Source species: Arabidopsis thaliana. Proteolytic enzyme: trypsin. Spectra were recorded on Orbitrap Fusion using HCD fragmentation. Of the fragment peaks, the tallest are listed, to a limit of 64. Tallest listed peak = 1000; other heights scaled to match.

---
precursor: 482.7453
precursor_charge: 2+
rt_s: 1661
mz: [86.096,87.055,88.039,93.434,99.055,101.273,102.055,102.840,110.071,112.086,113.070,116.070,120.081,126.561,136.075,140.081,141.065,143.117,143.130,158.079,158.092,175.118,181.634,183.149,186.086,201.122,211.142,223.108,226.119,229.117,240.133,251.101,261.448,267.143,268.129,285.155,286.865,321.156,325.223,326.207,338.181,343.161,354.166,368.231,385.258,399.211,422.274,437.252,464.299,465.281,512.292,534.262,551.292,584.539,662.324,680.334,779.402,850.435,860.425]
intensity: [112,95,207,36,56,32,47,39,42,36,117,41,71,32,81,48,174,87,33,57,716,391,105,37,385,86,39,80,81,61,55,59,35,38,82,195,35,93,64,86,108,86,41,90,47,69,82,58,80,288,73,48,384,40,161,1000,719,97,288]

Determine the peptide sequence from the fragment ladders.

A neutral mass of 963.476 Da follows from the precursor at m/z 482.7453 with charge 2+.

We read the y series from the C-terminus, starting from water plus a proton (19.018):
y1 175.118: +156.100 = R
y2 338.181: +163.063 = Y
y3 437.252: +99.071 = V
y4 551.292: +114.040 = N
y5 680.334: +129.042 = E
y6 779.402: +99.068 = V
y7 850.435: +71.033 = A
From: last y ion; to: whole peptide (MH+); difference: 114.05 = N

From a start of one proton (1.007), the b ions read from the N-terminal end:
b2 186.086: +185.079 = possibly A + N, or G + Q (order not shown)
b3 285.155: +99.069 = V

For the matched peptide, NAVENVYR, the calculated mass is 963.477 Da.

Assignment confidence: high
Annotation: a1 at 87.055, imm(E) at 102.055, imm(R-17) at 112.086, imm(Y) at 136.075, a2 at 158.092, y1 at 175.118, b2 at 186.086, internal VE-28 at 201.122, internal VE at 229.117, b3-18 at 267.143, b3-17 at 268.129, b3 at 285.155, y2-17 at 321.156, y2 at 338.181, internal VEN at 343.161, y3 at 437.252, y4-17 at 534.262, y4 at 551.292, y5-18 at 662.324, y5 at 680.334, y6 at 779.402, y7 at 850.435